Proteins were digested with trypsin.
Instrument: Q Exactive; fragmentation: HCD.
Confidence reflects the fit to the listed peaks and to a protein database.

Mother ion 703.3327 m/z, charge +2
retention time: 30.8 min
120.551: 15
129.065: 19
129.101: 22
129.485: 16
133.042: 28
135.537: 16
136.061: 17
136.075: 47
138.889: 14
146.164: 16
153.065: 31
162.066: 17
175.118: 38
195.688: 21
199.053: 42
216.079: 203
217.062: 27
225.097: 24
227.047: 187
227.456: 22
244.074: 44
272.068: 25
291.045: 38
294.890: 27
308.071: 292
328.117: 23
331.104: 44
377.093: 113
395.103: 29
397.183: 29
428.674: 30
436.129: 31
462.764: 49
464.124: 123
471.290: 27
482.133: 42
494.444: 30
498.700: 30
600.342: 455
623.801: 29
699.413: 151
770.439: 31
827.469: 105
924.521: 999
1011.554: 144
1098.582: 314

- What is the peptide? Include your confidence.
  C[+57.0215]M[+15.9949]SSPGAVPNTIR 0.99

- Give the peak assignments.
  internal GA 129.07, a1+ 133.04, y1+ 175.12, b2-CH4SO+ 244.07, b2+ 308.07, b3-CH4SO+ 331.10, b3-H2O+ 377.09, b3+ 395.10, y9++ 462.76, b4-H2O+ 464.12, b4+ 482.13, y5+ 600.34, y6+ 699.41, y8+ 827.47, y9+ 924.52, y10+ 1011.55, y11+ 1098.58

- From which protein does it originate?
  Dolichyl-diphosphooligosaccharide--protein glycosyltransferase subunit WBP1 (WBP1, P33767), residues 111 to 123.

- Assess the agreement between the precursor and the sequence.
  The calculated m/z comes out at 703.3318, for an error of +1.3 ppm.

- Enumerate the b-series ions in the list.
  b2, b3 and b4.